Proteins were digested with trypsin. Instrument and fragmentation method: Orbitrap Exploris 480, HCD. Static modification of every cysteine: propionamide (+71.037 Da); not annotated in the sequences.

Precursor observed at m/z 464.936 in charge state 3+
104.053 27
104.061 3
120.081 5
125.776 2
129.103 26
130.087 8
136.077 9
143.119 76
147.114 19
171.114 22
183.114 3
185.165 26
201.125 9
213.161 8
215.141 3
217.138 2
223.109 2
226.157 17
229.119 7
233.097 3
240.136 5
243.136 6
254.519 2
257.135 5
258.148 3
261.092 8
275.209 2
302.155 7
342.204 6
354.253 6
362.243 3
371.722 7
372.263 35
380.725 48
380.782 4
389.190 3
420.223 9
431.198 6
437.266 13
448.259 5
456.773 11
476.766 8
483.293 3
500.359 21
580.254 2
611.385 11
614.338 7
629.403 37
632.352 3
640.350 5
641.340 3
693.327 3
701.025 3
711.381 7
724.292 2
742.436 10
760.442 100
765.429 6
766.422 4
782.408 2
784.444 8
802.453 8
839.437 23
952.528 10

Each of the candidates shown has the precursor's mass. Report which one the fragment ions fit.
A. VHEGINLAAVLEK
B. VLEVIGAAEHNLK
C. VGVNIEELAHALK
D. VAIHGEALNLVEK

It's B: VLEVIGAAEHNLK. The b and y ions that match come to 1 for A, 11 for B, 2 for C and 2 for D.

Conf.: 99%
Annotation:
mz,ion
129.10,y1-H2O
130.09,y1-NH3
147.11,y1
185.17,a2
213.16,b2
342.20,b3
420.22,y8^2+
476.77,y9^2+
611.39,b6
640.35,y5
711.38,y6
782.41,y7
839.44,y8
952.53,y9